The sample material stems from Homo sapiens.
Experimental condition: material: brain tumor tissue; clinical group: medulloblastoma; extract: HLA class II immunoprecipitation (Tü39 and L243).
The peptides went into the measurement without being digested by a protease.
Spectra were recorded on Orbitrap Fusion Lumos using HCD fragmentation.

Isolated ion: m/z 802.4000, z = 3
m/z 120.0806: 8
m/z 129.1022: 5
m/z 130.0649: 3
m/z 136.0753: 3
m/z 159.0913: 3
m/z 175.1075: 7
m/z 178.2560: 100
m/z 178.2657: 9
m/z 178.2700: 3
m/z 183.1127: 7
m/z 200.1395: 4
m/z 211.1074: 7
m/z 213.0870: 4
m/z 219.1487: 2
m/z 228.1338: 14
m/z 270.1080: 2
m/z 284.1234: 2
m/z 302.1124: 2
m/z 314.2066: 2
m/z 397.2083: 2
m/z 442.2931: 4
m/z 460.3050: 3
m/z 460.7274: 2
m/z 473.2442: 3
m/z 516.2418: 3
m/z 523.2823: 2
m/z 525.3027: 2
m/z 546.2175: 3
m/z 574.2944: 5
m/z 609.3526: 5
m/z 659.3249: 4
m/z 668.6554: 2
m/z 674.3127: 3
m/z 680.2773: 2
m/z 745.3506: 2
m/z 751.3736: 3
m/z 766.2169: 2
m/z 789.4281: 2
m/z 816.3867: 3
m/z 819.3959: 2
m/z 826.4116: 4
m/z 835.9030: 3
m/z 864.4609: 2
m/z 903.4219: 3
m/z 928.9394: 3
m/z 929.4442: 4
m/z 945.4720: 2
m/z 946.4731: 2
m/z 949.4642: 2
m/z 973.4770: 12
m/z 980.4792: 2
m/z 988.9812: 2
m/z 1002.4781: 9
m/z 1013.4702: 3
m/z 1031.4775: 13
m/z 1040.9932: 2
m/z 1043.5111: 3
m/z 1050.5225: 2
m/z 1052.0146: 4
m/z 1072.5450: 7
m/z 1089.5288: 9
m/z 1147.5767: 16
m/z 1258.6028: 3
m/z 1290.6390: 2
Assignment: LNPDGFEKAASQPGELKDWFVG
Estimated probability: 90%
Mods: none
Elemental formula: C110H161N27O34
Monoisotopic mass: 2404.1699 Da
Bond coverage: 9 of 21
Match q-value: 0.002
Protein's organism: Homo sapiens
Neutral mass: 2404.178 Da
Matched peaks: 1147.58 y10, 228.13 b2, 1089.53 y20^2, 120.08 immonium F, 211.11 b2-17, 175.11 y2, 574.29 y10^2, 200.14 a2, 546.22 int(PDGFE), 1258.60 b12, 751.37 y6, 674.31 int(PDGFEK), 159.09 immonium W, 1043.51 b10, 946.47 y17-17^2, 525.30 int(PGELK), 397.21 int(PGEL), 270.11 int(PDG), 819.40 b16-17^2, 864.46 y7, 949.46 b18^2, 284.12 int(PGE), 1040.99 y19^2, 1050.52 y9